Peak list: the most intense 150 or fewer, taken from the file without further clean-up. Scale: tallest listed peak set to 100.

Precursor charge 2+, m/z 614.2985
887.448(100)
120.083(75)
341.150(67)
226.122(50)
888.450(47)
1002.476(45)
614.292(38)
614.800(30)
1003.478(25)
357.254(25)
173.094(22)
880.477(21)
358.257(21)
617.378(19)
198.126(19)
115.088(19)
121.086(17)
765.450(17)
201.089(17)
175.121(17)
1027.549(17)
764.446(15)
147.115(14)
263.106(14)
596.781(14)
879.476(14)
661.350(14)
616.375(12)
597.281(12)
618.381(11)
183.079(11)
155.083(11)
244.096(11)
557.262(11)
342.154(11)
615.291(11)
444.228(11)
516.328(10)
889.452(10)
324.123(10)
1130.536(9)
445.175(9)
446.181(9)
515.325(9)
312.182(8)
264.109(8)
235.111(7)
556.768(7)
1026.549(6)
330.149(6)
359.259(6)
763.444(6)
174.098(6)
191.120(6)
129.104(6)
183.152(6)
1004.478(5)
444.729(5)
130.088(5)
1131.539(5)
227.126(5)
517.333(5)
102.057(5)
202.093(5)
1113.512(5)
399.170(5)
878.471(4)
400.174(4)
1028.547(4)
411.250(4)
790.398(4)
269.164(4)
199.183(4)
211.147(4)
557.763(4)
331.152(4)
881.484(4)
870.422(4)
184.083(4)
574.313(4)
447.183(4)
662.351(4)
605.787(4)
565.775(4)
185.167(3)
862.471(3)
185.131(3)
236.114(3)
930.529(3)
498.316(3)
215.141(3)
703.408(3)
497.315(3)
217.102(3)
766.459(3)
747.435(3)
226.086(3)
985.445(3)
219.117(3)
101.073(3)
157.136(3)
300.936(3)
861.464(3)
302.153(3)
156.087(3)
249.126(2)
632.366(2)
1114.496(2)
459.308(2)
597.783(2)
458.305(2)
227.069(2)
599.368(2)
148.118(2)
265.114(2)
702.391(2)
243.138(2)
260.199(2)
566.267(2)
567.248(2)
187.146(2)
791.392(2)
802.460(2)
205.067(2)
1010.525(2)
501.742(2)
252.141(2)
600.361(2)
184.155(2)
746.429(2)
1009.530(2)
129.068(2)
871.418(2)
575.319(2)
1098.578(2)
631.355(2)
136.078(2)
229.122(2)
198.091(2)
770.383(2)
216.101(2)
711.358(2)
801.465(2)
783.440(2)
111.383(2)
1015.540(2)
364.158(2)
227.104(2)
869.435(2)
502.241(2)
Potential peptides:
1) PQDPESYVHR, 99%
Monoisotopic mass: 1226.5680 Da; Explained intensity: 42%; Bond coverage: 9 of 9; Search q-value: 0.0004; Termini: one end was not made by the enzyme
Annotated peaks:
imm Q: 101.073
imm E: 102.057
imm Y: 136.078
y1: 175.121
a2: 198.126
QD-CO internal: 216.101
b2: 226.122
PE internal: 227.104
b2 iso1: 227.126
QD internal: 244.096
y2: 312.182
b3-NH3: 324.123
b3: 341.150
b3 iso1: 342.154
y3: 411.250
y7 2+: 444.228
y7 2+ iso1: 444.729
y8 2+: 501.742
y8 2+ iso1: 502.241
y9-H2O 2+: 556.768
y9-NH3 2+: 557.262
y9-NH3 2+ iso1: 557.763
y9 2+: 565.775
b5: 567.248
y4: 574.313
y4 iso1: 575.319
parent-NH3 2+: 605.787
y5: 661.350
y5 iso1: 662.351
y6: 790.398
y7-H2O: 869.435
y7-NH3: 870.422
y7-NH3 iso1: 871.418
y7: 887.448
y7 iso1: 888.450
y7 iso2: 889.452
y8-NH3: 985.445
y8: 1002.476
y8 iso1: 1003.478
y8 iso2: 1004.478
y9-NH3: 1113.512
y9: 1130.536
y9 iso1: 1131.539

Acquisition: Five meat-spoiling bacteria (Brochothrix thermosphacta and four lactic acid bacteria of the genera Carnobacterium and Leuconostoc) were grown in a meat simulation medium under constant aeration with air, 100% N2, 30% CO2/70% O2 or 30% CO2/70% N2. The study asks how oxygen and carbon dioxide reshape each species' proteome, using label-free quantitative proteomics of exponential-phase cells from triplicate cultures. Recorded for this sample: material: bacterial cells; medium: meat simulation medium; time: exponential growth phase. Proteins were cut into peptides with trypsin. How were the spectra acquired? On Q Exactive HF-X, using HCD.